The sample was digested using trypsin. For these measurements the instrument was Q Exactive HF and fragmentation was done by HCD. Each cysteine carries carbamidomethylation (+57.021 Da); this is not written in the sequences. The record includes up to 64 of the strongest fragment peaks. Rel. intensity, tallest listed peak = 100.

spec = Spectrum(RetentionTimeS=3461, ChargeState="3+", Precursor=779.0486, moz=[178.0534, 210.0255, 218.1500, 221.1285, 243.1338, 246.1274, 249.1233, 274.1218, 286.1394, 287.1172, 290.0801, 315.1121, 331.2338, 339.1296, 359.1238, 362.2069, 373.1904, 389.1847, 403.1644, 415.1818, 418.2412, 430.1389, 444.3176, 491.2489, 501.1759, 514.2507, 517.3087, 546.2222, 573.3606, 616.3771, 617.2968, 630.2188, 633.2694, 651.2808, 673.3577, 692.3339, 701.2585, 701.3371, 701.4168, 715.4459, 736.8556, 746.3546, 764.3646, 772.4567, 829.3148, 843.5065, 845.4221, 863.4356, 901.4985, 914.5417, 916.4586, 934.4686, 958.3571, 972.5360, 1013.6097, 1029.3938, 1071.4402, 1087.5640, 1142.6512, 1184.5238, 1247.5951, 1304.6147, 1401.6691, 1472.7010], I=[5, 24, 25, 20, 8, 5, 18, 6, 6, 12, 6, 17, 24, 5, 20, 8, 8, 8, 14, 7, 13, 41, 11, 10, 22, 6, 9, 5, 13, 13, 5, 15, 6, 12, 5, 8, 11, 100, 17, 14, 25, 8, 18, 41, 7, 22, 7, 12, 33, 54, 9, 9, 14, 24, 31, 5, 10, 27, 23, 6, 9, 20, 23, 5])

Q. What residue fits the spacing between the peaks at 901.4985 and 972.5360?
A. The step is 71.0375; alanine (A) has residue mass 71.0371 and matches it.

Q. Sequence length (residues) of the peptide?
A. Its length is 21 residues.

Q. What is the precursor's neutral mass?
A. Take the m/z, subtract 1.00728, multiply what remains by 3, and you get 2334.124 Da.

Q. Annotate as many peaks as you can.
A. 701.34 y13++, 772.46 y7+, 430.14 int PGCD, 901.50 y8+, 1087.56 y10+, 218.15 y2+, 736.86 y14++, 972.54 y9+, 331.23 y3+, 1401.67 y13+, 501.18 int PGCDA, 221.13 a2+, 1304.61 y12+, 249.12 b2+, 764.36 b6+, 701.42 y6+, 315.11 int PGC, 630.22 int PGCDAE, 403.16 int LEC, 573.36 y5+, 863.44 b7+, 651.28 b5+, 444.32 y4+, 491.25 b4+, 1247.60 y11+, 934.47 b8+, 916.46 b8-H2O+, 362.21 b3+, 692.33 y13-H2O++, 746.35 b6-H2O+, 243.13 int LE, 373.19 int CIV, 845.42 b7-H2O+, 633.27 b5-H2O+, 274.12 int CI, 290.08 int EC, 246.13 int CI-CO, 1472.70 y14+

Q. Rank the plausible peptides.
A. TFLECIVAPGCDAEAQEILAK
Certainty: very high
Lower-ranked matches: -

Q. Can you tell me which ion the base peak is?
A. What appears at m/z 701.3371 is y13++, namely the last 13 residues (PGCDAEAQEILAK), charge 2+.

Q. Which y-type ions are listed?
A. y2, y3, y4, y5, y6, y7, y8, y9, y10, y11, y12, y13 and y14.

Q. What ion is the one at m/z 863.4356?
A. At m/z 863.4356: b7+, corresponding to the first 7 residues (TFLECIV), charge 1+.